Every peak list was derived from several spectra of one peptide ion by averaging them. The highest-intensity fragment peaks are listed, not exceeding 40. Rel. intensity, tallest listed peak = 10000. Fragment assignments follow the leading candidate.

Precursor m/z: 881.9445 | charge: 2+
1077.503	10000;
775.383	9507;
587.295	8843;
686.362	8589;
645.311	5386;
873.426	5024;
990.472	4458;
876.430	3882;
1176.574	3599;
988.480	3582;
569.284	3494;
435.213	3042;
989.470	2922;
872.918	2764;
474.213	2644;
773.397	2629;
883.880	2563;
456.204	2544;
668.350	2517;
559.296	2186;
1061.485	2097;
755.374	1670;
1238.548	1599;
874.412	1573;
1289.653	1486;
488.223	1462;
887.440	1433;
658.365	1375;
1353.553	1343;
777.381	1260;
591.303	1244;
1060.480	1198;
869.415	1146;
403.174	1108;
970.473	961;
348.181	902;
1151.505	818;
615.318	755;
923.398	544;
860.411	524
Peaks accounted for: 348.18 y4; 403.17 b4; 435.21 y5; 456.20 b5-18; 474.21 b5; 559.30 a6; 569.28 b6-18; 587.30 b6; 591.30 y7; 658.37 a7; 668.35 b7-18; 686.36 b7; 773.40 b8; 775.38 y9; 873.43 precursor-17^2; 876.43 y10; 887.44 b9; 970.47 b10-18; 988.48 b10; 989.47 b10+i; 990.47 y11; 1060.48 y12-17; 1077.50 y12; 1176.57 y13; 1289.65 y14
Possible peptides:
  TDVSALVSNTPSGVSGSGK	confident
Modified residues: none; Monoisotopic mass: 1761.8745 Da; Cleavages seen: 10 of 18; Order taken from the database: T1-S4, P11-S12, G13-V14, G16-K19

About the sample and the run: The origin of the sample is Zea mays. The fragmentation method was CID.